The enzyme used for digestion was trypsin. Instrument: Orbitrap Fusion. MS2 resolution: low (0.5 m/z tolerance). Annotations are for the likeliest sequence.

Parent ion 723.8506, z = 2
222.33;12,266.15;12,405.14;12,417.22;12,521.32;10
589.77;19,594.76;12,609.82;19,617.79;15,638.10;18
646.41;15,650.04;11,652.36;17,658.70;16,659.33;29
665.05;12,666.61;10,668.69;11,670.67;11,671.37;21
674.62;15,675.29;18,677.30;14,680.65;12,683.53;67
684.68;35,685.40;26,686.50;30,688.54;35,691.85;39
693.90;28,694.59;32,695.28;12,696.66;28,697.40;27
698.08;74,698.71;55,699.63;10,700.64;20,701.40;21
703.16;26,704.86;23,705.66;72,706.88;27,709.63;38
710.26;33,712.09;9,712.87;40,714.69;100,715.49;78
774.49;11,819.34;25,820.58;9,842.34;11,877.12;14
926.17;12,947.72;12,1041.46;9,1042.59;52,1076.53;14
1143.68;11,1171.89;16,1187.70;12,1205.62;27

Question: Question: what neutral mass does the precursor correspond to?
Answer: Subtract 1.00728 from the m/z and multiply the result by 2: 1445.687 Da.

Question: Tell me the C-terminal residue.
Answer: That is lysine (K).

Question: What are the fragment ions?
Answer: 405.14: y_3 +EEK | 819.34: y_7 | 947.72: y_8 +K | 1076.53: y_9 +E | 1205.62: y_10 +E | 685.40: b_6 | 1042.59: b_9 +EID | 714.69: precursor-H2O++

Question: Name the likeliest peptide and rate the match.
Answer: IQEEKGEIDEEK
Match probability: 0.99

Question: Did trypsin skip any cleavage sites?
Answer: It contains 1, located after K5.

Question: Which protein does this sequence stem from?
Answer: Glutamine amidotransferase family protein (B2M23_05640, A0AAC9QSS7), residues 121 to 132.